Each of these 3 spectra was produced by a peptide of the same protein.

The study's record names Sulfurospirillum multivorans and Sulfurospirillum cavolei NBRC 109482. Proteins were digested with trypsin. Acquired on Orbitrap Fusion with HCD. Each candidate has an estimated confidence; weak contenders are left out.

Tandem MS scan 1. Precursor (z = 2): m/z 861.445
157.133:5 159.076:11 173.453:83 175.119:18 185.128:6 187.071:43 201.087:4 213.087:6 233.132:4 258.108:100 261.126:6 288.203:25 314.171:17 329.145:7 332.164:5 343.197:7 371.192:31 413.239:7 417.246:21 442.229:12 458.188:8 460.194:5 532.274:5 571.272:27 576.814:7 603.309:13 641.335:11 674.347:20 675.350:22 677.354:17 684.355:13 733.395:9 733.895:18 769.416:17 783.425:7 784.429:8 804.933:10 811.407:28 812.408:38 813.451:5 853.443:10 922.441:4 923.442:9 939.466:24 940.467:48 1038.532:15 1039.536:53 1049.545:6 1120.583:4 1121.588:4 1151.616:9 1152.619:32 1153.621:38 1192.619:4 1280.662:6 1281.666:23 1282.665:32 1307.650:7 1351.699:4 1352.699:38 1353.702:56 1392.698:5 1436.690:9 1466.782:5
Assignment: DAAIAELVQHAADELR 99%
Assignments: 175.119 = y1, 288.203 = y2, 417.246 = y3, 532.274 = y4, 603.309 = y5, 674.347 = y6, 811.407 = y7, 939.466 = y8, 1038.532 = y9, 1151.616 = y10, 1280.662 = y11, 1351.699 = y12, 187.071 = b2, 258.108 = b3, 371.192 = b4, 442.229 = b5, 571.272 = b6, 684.355 = b7, 783.425 = b8, 922.441 = y8-NH3, 159.076 = a2, 343.197 = a4, 314.171 = int. IAE, 413.239 = int. AELV

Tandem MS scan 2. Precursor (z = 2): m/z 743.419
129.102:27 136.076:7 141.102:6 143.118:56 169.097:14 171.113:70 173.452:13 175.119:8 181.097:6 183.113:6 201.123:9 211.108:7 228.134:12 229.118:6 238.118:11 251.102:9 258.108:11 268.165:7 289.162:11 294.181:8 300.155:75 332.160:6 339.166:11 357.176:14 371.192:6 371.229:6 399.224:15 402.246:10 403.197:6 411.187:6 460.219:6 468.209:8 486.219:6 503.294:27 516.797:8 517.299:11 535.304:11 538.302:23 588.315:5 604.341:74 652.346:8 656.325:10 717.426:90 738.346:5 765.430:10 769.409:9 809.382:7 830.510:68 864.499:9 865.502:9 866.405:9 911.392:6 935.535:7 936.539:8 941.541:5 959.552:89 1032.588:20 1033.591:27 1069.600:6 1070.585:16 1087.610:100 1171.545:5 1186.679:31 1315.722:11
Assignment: GIEVQEIITTLNR 99%
Assignments: 175.119 = y1, 289.162 = y2, 402.246 = y3, 503.294 = y4, 604.341 = y5, 717.426 = y6, 830.510 = y7, 959.552 = y8, 1087.610 = y9, 1186.679 = y10, 1315.722 = y11, 171.113 = b2, 300.155 = b3, 399.224 = b4, 656.325 = b6, 769.409 = b7, 941.541 = y8-H2O, 1069.600 = y9-H2O, 1070.585 = y9-NH3, 535.304 = y9-H2O++, 143.118 = a2, 371.229 = a4, 201.123 = int. EV-CO, 211.108 = int. EV-H2O, 228.134 = int. VQ, 229.118 = int. EV, 258.108 = int. QE, 339.166 = int. EVQ-H2O, 357.176 = int. EVQ, 371.192 = int. QEI, 486.219 = int. EVQE
Likely interfering peptide: DYKPYAAGPTEPAVLNPFFK, charge 3, m/z 742.38; its peaks: 294.181 = y2, 538.302 = y4, 652.346 = y5, 738.346 = b6, 765.430 = y6, 809.382 = b7, 864.499 = y7, 866.405 = b8, 935.535 = y8, 1032.588 = y9

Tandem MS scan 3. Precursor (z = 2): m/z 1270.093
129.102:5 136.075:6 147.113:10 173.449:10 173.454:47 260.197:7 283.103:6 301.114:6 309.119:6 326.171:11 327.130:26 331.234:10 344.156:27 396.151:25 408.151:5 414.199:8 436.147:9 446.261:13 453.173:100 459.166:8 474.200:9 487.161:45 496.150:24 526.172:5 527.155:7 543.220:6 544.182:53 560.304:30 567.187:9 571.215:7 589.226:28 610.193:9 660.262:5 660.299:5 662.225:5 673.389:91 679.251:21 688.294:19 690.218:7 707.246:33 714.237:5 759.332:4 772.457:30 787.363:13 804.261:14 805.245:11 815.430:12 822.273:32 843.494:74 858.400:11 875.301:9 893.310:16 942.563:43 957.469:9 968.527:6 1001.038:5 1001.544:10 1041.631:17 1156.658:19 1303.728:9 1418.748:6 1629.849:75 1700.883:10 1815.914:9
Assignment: QTNC[+57.0215]GYDAPNDFDVVAVLNDAIK 99%
Assignments: 147.113 = y1, 260.197 = y2, 331.234 = y3, 446.261 = y4, 560.304 = y5, 673.389 = y6, 772.457 = y7, 843.494 = y8, 942.563 = y9, 1041.631 = y10, 1156.658 = y11, 1303.728 = y12, 1418.748 = y13, 1629.849 = y15, 815.430 = y15++, 1700.883 = y16, 1815.914 = y17, 344.156 = b3, 129.102 = y1-H2O, 327.130 = b3-NH3, 487.161 = b4-NH3, 544.182 = b5-NH3, 707.246 = b6-NH3, 822.273 = b7-NH3, 893.310 = b8-NH3, 301.114 = int. NDA, 414.199 = int. LNDA, 474.200 = int. PNDF, 496.150 = int. C[+57.0215]GYD, 589.226 = int. PNDFD, 688.294 = int. PNDFDV, 136.075 = Y immonium

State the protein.
Ferritin-like protein (SMUL_1347, A0AA86DXX3, Sulfurospirillum multivorans).

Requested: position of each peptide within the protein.
GIEVQEIITTLNR (11-23), DAAIAELVQHAADELR (48-63), QTNCGYDAPNDFDVVAVLNDAIK (89-111).

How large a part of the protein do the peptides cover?
Sequence coverage: 52/171 residues, 30%.